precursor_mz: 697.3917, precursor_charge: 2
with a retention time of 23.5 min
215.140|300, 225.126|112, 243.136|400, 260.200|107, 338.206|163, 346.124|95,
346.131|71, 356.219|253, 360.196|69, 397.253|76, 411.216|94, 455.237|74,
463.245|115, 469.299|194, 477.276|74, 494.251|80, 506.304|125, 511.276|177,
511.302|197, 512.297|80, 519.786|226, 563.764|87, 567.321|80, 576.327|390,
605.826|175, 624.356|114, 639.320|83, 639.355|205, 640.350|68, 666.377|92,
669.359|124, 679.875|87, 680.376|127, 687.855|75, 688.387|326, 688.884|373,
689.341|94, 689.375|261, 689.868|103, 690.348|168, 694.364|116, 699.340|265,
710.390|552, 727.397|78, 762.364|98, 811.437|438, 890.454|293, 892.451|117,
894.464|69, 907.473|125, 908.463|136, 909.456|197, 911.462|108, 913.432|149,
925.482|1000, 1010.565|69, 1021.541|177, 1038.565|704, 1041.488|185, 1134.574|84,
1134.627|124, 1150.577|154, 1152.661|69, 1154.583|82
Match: ELILNTAQNHLK, high, 99%
Calculated mass: 1392.7725 Da
Mass error: -2.6 ppm
Stretches of unproven order: E1-L2, L11-K12
Labelled peaks: 215.14: a2 | 225.13: b2-H2O | 243.14: b2 | 260.20: y2 | 338.21: b3-H2O | 356.22: b3 | 397.25: y3 | 463.25: y8²⁺ | 469.30: b4 | 511.28: y9-NH3²⁺ | 511.30: y4 | 519.79: y9²⁺ | 567.32: y10-H2O²⁺ | 576.33: y10²⁺ | 624.36: y11-NH3²⁺ | 639.36: y5 | 666.38: b6-H2O | 688.39: p-H2O²⁺ | 688.88: p-NH3²⁺ | 710.39: y6 | 811.44: y7 | 907.47: y8-H2O | 908.46: y8-NH3 | 925.48: y8 | 1021.54: y9-NH3 | 1038.57: y9 | 1134.57: b10 | 1134.63: y10-NH3

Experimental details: Sample source (organism): Flavobacterium sp. F52. Recorded for this sample: strain: DSM2064 (UW101); material: whole cells; medium: minimal A medium with xyloglucan. Protease: trypsin. Measured on Orbitrap Fusion.